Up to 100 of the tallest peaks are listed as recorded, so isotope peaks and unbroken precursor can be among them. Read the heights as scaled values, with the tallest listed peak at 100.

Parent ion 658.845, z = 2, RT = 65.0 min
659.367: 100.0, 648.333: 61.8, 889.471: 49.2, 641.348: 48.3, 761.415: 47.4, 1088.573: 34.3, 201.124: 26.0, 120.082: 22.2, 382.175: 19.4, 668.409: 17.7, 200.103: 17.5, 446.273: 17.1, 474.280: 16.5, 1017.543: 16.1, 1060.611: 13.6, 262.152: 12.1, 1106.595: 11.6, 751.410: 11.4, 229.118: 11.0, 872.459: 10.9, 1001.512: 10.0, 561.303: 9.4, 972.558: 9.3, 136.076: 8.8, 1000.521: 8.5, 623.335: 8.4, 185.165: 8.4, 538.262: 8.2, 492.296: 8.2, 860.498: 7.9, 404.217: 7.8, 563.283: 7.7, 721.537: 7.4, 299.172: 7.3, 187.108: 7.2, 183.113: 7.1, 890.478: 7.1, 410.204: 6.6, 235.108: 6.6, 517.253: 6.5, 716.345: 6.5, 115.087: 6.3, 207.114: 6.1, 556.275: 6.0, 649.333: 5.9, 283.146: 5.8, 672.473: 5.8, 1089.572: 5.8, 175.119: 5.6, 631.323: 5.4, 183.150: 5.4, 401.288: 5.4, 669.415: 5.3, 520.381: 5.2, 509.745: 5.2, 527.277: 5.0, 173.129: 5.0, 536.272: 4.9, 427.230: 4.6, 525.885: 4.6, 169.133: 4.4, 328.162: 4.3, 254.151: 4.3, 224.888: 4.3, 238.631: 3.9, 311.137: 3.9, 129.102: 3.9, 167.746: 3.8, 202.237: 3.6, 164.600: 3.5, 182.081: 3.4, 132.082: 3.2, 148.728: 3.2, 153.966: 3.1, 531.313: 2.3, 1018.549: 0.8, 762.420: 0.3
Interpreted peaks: 175.12 is y1; 262.15 is y2; 446.27 is y4; 561.30 is y5; 648.33 is y6; 761.42 is y7; 889.47 is y8; 1017.54 is y9; 1088.57 is y10; 229.12 is b2; 556.28 is b5; 872.46 is y8-NH3; 536.27 is y10-NH3²⁺; 410.20 is b4-H2O; 538.26 is b5-H2O; 201.12 is a2; 200.10 is internal AQ; 299.17 is internal VAQ; 328.16 is internal AQQ; 427.23 is internal VAQQ; 649.33 is y6 M+1; 762.42 is y7 M+1; 890.48 is y8 M+1; 1018.55 is y9 M+1; 1089.57 is y10 M+1
Match: EVAQQISDAISR [high]
Calculated mass: 1315.6732 Da; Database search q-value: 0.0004; Organism: Homo sapiens; Neutral mass: 1315.675 Da; Order not fixed by the main ion series: E1-V2, A9-I10

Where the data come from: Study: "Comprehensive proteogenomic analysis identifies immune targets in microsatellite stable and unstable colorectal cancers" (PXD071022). The sample comes from Homo sapiens. Sample conditions: material: primary tumor tissue (colon); clinical group: colorectal adenocarcinoma; extract: HLA class I peptides (W6/32 immunoprecipitation). Take into account that no protease digestion was applied to these peptides. Instrument | Orbitrap Ascend.